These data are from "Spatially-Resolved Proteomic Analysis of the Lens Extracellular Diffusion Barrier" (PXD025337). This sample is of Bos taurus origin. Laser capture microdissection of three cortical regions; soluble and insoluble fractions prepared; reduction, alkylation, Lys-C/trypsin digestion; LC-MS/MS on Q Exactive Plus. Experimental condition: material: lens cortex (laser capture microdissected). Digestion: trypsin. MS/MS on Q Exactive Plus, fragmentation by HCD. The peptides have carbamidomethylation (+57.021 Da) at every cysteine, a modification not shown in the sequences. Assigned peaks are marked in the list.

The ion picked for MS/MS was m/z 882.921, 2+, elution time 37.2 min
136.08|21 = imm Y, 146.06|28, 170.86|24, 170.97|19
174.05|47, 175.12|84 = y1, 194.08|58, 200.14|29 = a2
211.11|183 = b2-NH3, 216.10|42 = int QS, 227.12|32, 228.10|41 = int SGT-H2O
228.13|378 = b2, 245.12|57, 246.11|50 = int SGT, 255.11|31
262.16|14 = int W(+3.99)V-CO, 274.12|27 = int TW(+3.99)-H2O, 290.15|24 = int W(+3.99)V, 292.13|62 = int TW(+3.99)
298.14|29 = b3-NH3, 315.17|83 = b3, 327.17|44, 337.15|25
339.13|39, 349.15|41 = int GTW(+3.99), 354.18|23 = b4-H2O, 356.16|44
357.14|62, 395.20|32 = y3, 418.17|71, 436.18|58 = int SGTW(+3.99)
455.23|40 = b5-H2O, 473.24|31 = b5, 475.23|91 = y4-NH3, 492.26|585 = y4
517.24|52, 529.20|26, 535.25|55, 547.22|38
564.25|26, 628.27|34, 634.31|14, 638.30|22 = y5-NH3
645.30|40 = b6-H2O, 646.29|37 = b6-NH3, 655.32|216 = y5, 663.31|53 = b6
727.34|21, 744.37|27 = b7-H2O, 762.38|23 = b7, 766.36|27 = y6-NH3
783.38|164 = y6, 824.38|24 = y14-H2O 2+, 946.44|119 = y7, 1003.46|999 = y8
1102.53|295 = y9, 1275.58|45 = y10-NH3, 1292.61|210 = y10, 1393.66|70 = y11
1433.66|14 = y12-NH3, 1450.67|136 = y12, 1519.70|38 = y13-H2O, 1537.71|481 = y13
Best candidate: VQSGTW(+3.99)VGYQYPGYR (90%)
Calculated monoisotopic mass: 1763.8267 Da | Backbone bonds with an ion: 12 of 14 | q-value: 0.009 | Source protein: Beta-crystallin B2 (CRYBB2, P02522) | Organism: Bos taurus | Measured neutral mass: 1763.827 Da